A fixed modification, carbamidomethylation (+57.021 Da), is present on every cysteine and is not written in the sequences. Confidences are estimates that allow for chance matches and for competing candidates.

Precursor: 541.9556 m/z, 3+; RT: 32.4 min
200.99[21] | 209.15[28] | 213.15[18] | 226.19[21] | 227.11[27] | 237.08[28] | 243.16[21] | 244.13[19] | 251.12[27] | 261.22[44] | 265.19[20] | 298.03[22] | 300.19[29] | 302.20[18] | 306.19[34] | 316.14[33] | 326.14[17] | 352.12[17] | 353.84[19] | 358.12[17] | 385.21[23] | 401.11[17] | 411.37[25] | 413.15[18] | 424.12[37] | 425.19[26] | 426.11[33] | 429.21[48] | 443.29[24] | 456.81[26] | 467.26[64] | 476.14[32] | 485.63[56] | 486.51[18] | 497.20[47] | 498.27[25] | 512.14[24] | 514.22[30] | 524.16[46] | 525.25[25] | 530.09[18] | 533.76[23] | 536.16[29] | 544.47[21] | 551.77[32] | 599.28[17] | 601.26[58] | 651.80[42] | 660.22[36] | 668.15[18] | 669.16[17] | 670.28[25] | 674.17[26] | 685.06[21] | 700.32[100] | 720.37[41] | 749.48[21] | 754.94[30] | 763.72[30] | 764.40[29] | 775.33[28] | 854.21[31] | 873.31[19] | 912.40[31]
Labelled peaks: 261.22 (y2 +NK); 424.12 (y3 +Y); 674.17 (y5 +HL); 775.33 (y6 +T); 912.40 (y7 +H); 456.81 (y7++); 685.06 (y11++); 720.37 (y12++ +A); 763.72 (y13++ +S); 385.21 (b4); 599.28 (b6 +TL); 476.14 (b9++ +LHT); 544.47 (b10++ +H); 601.26 (b11++ +L); 243.16 (y2-H2O); 536.16 (precursor-H2O+++)
ID: PSAETLLHTHLYNK
Estimated confidence: 99%
Calculated mass: 1622.8417 Da
Error: +2.0 ppm
Bonds covered: 11 of 13
Protein: Methylthioribulose-1-phosphate dehydratase (mtnB, O31668)
Location: 77-90
Species: Bacillus subtilis
Measured neutral mass: 1622.845 Da

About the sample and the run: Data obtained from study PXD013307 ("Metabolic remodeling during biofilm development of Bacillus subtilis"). This one is from Bacillus subtilis subsp. subtilis NCIB 3610 = ATCC 6051 = DSM 10. Recorded for this sample: strain: NCIB 3610; material: pellicle biofilm cells; time: 28 h. Proteins were subjected to digestion with trypsin. Fragmentation used: HCD. Expect fragment mass errors of up to 0.5 m/z.